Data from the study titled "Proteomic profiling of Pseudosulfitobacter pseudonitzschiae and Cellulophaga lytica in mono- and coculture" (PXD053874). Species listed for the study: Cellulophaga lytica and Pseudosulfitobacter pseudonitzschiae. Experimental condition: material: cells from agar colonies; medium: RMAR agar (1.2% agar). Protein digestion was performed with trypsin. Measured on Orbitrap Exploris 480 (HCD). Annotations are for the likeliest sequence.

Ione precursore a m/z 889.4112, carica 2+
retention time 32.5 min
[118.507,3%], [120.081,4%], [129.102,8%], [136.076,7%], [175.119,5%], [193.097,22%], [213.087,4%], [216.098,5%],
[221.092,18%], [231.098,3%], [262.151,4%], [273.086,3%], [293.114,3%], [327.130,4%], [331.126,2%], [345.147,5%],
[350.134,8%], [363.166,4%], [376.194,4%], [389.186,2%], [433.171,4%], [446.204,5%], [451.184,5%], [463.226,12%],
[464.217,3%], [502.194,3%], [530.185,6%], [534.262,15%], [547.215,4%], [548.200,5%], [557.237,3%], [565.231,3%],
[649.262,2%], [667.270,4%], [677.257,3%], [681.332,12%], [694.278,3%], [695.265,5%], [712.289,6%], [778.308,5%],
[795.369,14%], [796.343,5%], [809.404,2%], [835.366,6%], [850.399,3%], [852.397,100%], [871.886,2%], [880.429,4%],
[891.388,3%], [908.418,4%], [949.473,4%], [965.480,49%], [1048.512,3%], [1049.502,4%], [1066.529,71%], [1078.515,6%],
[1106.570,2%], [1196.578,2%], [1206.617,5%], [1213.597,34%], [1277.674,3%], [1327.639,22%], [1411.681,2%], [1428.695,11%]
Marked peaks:
y1: 175.119
y2: 262.151
y3: 376.194
y4: 463.226
y5: 534.262
y6: 681.332
y7: 795.369
y8: 852.397
y9: 965.480
y10: 1066.529
y11: 1213.597
y12: 1327.639
y13: 1428.695
b2: 221.092
b3: 350.134
b4: 451.184
b5: 565.231
b6: 712.289
y4-17: 446.204
y8-17: 835.366
y10-18: 1048.512
y10-17: 1049.502
y11-17: 1196.578
b4-18: 433.171
b5-18: 547.215
b5-17: 548.200
b6-18: 694.278
b6-17: 695.265
b8-18: 908.418
a2: 193.097
ET-18 internal: 213.087
TN internal: 216.098
ET internal: 231.098
YE internal: 293.114
TNF internal: 363.166
TNFT internal: 464.217
imm. F: 120.081
imm. Y: 136.076
Putative peptide: GYETNFTIGNFASNSR
Assignment confidence: firm
PTMs: none
Chemical formula: C77H112N22O27
Monoisotopic mass: 1776.8067 Da
Cleavages seen: 14 of 15
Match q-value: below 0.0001
Protein's organism: Cellulophaga lytica